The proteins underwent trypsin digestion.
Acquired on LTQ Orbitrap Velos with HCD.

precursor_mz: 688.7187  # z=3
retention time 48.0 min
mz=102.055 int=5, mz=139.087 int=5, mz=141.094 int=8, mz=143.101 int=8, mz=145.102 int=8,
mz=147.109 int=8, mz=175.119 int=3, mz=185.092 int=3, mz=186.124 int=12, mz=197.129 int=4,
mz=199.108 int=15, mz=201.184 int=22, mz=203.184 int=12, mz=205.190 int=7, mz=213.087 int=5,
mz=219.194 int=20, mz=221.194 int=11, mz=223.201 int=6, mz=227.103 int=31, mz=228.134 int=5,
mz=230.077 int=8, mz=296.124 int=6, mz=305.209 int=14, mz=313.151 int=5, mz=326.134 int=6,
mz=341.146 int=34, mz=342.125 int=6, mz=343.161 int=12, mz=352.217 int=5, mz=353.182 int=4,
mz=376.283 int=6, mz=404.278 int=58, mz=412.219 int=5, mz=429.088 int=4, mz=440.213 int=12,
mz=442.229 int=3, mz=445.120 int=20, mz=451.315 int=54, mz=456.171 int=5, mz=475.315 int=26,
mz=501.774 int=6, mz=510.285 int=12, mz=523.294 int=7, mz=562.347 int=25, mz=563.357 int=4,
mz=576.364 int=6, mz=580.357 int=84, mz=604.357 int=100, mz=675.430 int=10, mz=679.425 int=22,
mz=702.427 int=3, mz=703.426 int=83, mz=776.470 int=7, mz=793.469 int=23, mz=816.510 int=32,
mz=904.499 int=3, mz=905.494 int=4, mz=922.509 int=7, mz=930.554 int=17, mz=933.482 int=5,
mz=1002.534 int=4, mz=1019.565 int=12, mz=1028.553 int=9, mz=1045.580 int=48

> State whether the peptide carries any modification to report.
The answer is yes: an iTRAQ 8-plex tag on the N-terminus and an iTRAQ 8-plex tag on K13.

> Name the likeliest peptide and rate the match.
  [+304.2054]-VAEVLNDPENVEK[+304.2054] | 99%

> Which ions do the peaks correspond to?
451.315 (y1 +K[+304.2054]), 580.357 (y2 +E), 679.425 (y3 +V), 793.469 (y4 +N), 922.509 (y5 +E), 1019.565 (y6 +P), 510.285 (y6^2), 404.278 (b1 +[+304.2054]-V), 475.315 (b2 +A), 604.357 (b3 +E), 703.426 (b4 +V), 816.510 (b5 +L), 930.554 (b6 +N), 1045.580 (b7 +D), 562.347 (y2-H2O), 904.499 (y5-H2O), 1002.534 (y6-NH3), 501.774 (y6-NH3^2), 1028.553 (b7-NH3), 376.283 (a1), 576.364 (a3), 675.430 (a4), 185.092 (DP-CO internal), 199.108 (PE-CO internal), 213.087 (DP internal), 227.103 (PE internal), 228.134 (LN internal), 230.077 (ND internal), 341.146 (PEN internal), 342.125 (DPE internal), 343.161 (LND internal), 440.213 (LNDP internal), 442.229 (VLND internal), 456.171 (NDPE internal), 102.055 (Imm-E), 305.209 (tag ion), 563.357 (y2-H2O iso1)

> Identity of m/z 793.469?
The peak at m/z 793.469 is the ion y4, which here means the last 4 residues (NVEK), charge 1+.

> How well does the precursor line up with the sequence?
Error in ppm: -0.8 (calculated m/z 688.7193).

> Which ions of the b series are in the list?
b1, b2, b3, b4, b5, b6 and b7.

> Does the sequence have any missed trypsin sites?
The peptide contains none.